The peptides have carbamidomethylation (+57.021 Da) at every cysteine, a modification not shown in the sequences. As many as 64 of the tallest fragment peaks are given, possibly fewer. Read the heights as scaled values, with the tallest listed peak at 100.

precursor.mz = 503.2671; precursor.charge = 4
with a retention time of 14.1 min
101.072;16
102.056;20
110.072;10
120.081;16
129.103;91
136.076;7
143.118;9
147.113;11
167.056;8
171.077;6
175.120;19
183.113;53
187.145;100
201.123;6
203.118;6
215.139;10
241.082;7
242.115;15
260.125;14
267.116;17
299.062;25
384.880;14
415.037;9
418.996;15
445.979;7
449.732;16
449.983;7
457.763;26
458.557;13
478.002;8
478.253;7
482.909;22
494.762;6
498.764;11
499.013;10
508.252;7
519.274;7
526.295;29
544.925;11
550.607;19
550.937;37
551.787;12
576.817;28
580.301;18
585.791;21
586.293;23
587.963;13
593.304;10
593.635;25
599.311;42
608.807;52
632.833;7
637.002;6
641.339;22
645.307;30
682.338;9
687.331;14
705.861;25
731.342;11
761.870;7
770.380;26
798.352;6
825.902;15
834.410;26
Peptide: TLKQEEETHIRNEQVR
Estimated probability: 99%
Monoisotopic mass: 2009.0290 Da
Precursor error: +5.1 ppm
Backbone bonds with an ion: 10 of 15
Source protein: Platelet-activating factor acetylhydrolase (PLA2G7, Q13093)
Taxon: Homo sapiens
Marked peaks:
m/z 101.072: immonium Q
m/z 102.056: immonium E
m/z 110.072: immonium H
m/z 175.120: y1
m/z 187.145: a2
m/z 215.139: b2
m/z 384.880: y9+++
m/z 449.732: y14++++
m/z 449.983: y14++++ M+1
m/z 457.763: y7++
m/z 478.002: y15++++
m/z 478.253: y15++++ M+1
m/z 498.764: precursor-H2O++++
m/z 499.013: precursor-NH3++++
m/z 526.295: y8++
m/z 576.817: y9++
m/z 599.311: y14+++
m/z 637.002: y15+++
m/z 641.339: y10++
m/z 705.861: y11++
m/z 761.870: y12-NH3++
m/z 770.380: y12++
m/z 825.902: y13-NH3++
m/z 834.410: y13++

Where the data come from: The sample material stems from Homo sapiens. Proteins were digested with trypsin. Fragmentation | HCD.